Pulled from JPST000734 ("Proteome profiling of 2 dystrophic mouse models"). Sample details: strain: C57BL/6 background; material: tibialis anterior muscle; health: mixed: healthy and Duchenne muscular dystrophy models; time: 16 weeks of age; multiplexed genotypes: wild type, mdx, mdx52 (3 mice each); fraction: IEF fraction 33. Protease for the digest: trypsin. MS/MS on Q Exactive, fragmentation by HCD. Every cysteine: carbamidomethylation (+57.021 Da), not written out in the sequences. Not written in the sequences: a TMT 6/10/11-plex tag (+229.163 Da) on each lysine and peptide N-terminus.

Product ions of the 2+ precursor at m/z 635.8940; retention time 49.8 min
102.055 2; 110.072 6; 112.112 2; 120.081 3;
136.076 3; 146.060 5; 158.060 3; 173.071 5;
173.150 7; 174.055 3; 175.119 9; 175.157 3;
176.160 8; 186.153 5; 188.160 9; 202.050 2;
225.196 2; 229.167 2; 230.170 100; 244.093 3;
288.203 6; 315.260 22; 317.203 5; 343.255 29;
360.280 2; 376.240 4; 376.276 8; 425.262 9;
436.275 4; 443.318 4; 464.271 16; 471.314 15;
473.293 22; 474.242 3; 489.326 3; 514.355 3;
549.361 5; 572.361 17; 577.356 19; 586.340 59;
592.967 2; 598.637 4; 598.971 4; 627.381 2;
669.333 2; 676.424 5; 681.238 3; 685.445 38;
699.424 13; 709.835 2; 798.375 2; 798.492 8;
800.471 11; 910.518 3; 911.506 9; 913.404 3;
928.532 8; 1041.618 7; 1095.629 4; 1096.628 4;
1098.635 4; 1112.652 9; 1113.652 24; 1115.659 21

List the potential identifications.
LQDLVD[Dehydrated]K (very likely)

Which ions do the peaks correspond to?
y(1) = 376.276; y(2) = 473.293; y(3) = 572.361; y(4) = 685.445; y(5) = 800.471; y(6) = 928.532; b(1) = 343.255; b(2) = 471.314; b(3) = 586.340; b(4) = 699.424; b(5) = 798.492; y(6)-H2O = 910.518; y(6)-NH3 = 911.506; a(1) = 315.260; a(2) = 443.318; parent-NH3++ = 627.381; int. QD = 244.093; tag ion = 230.170

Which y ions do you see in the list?
y1, y2, y3, y4, y5 and y6.

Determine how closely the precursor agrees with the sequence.
The mass error is +2.8 ppm, as the calculated m/z is 635.8922.

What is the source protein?
Myosin-2 (Myh2, G3UW82), residues 1871 to 1877 (not unique: other genes encoding it, 8).

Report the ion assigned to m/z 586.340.
Peak at m/z 586.340, assigned b(3): the first 3 residues (LQD), charge 1+.